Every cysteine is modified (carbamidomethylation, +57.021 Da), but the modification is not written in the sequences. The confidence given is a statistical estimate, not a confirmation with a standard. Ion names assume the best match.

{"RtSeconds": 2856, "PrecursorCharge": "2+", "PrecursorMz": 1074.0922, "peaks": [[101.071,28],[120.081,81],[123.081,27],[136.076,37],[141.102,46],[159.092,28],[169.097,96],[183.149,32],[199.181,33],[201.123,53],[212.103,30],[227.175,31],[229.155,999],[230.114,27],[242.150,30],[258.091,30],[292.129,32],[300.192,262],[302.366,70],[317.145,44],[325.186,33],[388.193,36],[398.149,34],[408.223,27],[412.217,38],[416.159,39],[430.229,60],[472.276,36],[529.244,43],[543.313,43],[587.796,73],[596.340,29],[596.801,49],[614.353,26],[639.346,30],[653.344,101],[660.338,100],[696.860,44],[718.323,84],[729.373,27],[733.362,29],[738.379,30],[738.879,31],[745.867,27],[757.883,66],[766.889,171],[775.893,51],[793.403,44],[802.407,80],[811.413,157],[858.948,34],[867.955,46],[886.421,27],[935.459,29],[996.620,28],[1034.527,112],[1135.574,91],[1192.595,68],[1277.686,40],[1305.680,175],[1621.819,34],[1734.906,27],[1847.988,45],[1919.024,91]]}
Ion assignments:
  229.155 y2 +PL
  300.192 y3 +A
  388.193 b4
  733.362 b7 +PTF
  935.459 b9 +TT
  1034.527 b10 +V
  1135.574 b11 +T
  1192.595 b12 +G
  596.801 b12^2+
  1305.680 b13 +I
  653.344 b13^2+
  696.860 b14^2+ +S
  775.893 b16^2+ +TG
  1621.819 b17 +A
  811.413 b17^2+
  1734.906 b18 +L
  867.955 b18^2+
  1847.988 b19 +I
  1919.024 b20 +A
  587.796 b12-H2O^2+
  738.379 b15-H2O^2+
  766.889 b16-H2O^2+
  802.407 b17-H2O^2+
  858.948 b18-H2O^2+
  1277.686 a13
  141.102 AP-CO internal
  169.097 AP internal
  199.181 LI-CO internal
  201.123 TV internal
  212.103 TGA-H2O internal
  227.175 LI internal
  230.114 TGA internal
  242.150 GAL internal
  317.145 STGA internal
  120.081 immonium F
  738.879 b15-H2O^2+ 13C
Candidates:
* SGSRPTFTTVTGISTGALIAPL 0.99
Formula: C95H159N25O31; Error: +3.0 ppm; Explained intensity: 75%; Backbone bonds with an ion: 13 of 21

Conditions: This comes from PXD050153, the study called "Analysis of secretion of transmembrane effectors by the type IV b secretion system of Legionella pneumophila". The sample comes from Legionella pneumophila. Sucrose gradient membrane fractionation into 12 fractions, optional 8 M urea extraction, SDS-PAGE, in-gel trypsin/chymotrypsin digestion; Easy-nLC 1200 reversed phase 57 or 87 min gradient, Q Exactive HF data-dependent HCD. Proteins were cut into peptides with trypsin. The technique used to fragment the peptides was HCD.